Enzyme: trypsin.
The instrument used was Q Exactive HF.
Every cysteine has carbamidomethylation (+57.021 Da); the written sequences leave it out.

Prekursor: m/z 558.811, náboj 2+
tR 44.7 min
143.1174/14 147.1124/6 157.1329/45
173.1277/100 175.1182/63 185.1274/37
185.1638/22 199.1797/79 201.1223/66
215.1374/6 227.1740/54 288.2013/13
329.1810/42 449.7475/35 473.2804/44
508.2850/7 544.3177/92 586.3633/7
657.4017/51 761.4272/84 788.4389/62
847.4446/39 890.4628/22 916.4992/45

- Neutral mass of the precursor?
  1115.607 Da, where the mass equals 2 times (m/z − 1.00728).

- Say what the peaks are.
  175.12 y1, 288.20 y2, 473.28 y4, 544.32 y5, 657.40 y6, 788.44 y7, 916.50 y8, 201.12 b2, 329.18 b3, 173.13 a2, 157.13 int(IA-CO), 185.13 int(IA)

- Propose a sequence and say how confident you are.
  SIQMIAANLR [near certain]

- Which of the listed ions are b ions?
  b2 and b3.